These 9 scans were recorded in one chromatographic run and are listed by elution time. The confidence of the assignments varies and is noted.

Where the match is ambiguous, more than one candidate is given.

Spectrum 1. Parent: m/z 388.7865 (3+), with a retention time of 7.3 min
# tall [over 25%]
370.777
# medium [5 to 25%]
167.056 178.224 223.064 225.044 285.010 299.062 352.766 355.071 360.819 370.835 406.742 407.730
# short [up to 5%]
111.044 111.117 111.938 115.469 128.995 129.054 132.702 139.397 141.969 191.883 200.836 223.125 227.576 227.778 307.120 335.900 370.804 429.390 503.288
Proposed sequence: not identified

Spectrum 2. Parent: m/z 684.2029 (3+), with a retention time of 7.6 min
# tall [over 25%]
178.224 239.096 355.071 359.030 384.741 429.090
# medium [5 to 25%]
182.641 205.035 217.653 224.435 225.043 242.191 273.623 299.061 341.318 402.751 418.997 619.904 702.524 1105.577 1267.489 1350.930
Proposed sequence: unidentified

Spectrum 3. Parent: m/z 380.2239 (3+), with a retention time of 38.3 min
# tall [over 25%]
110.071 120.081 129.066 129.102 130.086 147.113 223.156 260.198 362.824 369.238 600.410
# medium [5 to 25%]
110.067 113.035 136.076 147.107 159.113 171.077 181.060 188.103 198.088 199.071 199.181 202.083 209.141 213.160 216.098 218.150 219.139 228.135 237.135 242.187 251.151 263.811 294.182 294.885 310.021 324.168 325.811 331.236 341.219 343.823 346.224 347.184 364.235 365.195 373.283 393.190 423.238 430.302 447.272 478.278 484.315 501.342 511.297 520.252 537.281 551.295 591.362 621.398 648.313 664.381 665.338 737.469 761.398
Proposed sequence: TNSVHVQIIK
Confidence: 0.99
Formula: C50H87N15O15 | Calculated monoisotopic mass: 1137.6506 Da | Backbone bonds with an ion: 7 of 9 | From protein: Nrap protein domain-containing protein (PBANKA_1021000, A0A509AKZ4) | Species: Plasmodium berghei
Identified fragments: 110.071: imm. H, 129.102: y1-H2O+, 130.086: y1-NH3+, 147.113: y1+, 188.103: a2+, 198.088: b2-H2O+, 199.071: b2-NH3+, 216.098: b2+, 242.187: y2-H2O+, 260.198: y2+, 324.168: int(SVH), 341.219: int(VQI), 365.195: int(HVQ), 369.238: y6++, 373.283: y3+, 423.238: int(SVHV), 478.278: int(HVQI), 484.315: y4-NH3+, 501.342: y4+, 600.410: y5+, 737.469: y6+

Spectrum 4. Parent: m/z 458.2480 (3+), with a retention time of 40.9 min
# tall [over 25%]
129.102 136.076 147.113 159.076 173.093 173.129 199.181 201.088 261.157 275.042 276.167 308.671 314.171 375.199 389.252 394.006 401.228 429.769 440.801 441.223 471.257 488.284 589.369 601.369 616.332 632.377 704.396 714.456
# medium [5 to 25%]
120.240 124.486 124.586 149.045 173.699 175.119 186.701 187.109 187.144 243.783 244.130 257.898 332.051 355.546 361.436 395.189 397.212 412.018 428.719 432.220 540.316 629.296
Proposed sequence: unknown

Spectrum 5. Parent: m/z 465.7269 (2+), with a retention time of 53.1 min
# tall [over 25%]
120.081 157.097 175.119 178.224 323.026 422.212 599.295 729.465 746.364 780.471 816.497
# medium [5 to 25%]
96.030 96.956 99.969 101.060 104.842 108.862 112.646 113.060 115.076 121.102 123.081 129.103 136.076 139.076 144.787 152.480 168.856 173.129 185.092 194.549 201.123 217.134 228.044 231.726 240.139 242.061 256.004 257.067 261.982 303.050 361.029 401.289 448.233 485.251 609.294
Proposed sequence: SPFNFYR
Confidence: 0.90
Formula: C45H59N11O11 | Calculated monoisotopic mass: 929.4396 Da | Backbone bonds with an ion: 5 of 6 | From protein: Zinc finger protein, putative (PBANKA_0828000, A0A509AIY4) | Species: Plasmodium berghei
Identified fragments: 120.081: imm. F, 136.076: imm. Y, 157.097: a2+, 175.119: y1+, 185.092: b2+, 422.212: y6++, 485.251: y3+, 599.295: y4+, 746.364: y5+

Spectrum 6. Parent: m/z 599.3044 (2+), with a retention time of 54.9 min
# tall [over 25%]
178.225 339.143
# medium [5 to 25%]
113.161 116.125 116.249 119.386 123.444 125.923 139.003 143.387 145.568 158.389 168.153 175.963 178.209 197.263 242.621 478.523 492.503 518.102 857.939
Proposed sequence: unidentified

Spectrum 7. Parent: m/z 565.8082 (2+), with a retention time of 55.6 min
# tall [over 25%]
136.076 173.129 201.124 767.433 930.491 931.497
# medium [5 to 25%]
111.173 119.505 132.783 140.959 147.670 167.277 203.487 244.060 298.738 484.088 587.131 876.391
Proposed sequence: SLYSSIYIGK
Confidence: 0.60
Identified fragments: 136.076: imm. Y, 173.129: a2+, 201.124: b2+, 767.433: y7+, 930.491: y8+

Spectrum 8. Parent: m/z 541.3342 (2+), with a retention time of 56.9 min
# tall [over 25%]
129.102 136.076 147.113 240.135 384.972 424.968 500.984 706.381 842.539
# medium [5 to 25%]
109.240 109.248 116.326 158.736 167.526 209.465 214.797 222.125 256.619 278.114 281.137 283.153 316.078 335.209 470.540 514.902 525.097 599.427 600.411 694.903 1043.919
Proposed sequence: [-17.0265]-QKLEVQILK
Confidence: 0.65
Identified fragments: 129.102: y1-H2O+, 147.113: y1+, 222.125: b2-H2O+, 240.135: b2+, 335.209: b3-H2O+, 600.411: y5+, 842.539: y7+

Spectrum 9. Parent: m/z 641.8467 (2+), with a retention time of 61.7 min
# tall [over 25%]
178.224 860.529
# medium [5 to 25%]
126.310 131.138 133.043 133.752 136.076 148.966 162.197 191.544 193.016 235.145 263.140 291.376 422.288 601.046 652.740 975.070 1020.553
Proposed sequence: VYC[+57.0215]PYLLLNK
Confidence: 0.60
Identified fragments: 133.043: imm. C(cam), 136.076: imm. Y, 235.145: a2+, 263.140: b2+, 860.529: y7+, 1020.553: y8+

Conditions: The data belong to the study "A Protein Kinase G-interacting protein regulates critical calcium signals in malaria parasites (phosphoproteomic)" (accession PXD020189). Sample source (organism): Plasmodium berghei ANKA. Sample details: strain: ANKA. Protease for the digest: trypsin. Spectrometer: Orbitrap Fusion Lumos.